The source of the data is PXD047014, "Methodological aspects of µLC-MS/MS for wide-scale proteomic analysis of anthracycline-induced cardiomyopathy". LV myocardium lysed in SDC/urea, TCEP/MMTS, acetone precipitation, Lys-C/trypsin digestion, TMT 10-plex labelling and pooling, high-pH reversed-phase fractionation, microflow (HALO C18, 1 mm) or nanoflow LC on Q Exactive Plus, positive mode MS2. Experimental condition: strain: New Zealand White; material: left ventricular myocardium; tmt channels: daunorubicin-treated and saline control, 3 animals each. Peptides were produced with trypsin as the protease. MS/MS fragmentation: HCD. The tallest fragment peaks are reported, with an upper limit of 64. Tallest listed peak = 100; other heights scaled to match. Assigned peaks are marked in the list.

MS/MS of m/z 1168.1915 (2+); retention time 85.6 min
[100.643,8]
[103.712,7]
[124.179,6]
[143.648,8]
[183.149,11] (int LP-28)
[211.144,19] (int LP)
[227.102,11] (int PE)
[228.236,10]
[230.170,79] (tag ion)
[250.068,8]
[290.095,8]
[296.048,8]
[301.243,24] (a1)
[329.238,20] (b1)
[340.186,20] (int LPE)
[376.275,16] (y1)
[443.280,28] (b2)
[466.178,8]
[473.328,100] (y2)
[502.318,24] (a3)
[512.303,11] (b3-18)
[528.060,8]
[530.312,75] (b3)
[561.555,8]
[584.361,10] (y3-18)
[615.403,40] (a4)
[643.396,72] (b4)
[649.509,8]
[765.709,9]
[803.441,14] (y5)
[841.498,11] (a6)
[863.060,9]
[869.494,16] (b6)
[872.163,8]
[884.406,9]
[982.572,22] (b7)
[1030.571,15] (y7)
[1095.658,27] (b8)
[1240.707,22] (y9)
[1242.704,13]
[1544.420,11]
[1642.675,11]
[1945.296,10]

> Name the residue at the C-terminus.
K (lysine).

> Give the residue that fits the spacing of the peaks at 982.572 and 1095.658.
The residue mass of leucine or isoleucine (L/I) is 113.084, which matches the gap of 113.086.

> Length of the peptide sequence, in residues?
17 amino acid residues.

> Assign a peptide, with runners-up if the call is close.
(tmt)-VNSLPELLPILNSNEPK(tmt) (prob. 99%)

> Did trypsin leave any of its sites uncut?
Missed sites: 0.